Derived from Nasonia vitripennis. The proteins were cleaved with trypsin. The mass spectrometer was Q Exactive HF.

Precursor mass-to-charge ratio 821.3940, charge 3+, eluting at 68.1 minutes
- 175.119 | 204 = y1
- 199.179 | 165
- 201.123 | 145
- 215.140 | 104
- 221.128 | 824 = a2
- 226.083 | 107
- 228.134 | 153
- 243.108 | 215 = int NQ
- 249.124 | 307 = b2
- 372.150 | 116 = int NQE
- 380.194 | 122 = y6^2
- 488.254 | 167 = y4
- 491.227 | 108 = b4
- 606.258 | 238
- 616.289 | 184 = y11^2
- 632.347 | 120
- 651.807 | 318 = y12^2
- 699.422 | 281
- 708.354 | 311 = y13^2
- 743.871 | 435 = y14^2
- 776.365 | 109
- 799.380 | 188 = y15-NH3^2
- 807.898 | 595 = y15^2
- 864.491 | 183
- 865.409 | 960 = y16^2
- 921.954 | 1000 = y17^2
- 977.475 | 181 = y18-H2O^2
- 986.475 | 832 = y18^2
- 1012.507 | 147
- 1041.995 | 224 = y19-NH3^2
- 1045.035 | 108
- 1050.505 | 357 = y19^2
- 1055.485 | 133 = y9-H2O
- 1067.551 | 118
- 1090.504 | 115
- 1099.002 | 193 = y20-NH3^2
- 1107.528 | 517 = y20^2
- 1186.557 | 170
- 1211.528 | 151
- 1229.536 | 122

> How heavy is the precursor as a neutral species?
In daltons, 2461.160, from (m/z − 1.00728) × 3.

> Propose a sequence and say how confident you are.
1. TFNQELDQAIASAANERDANQR (99%)

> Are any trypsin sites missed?
Missed cleavages: 1; C-terminal to R17.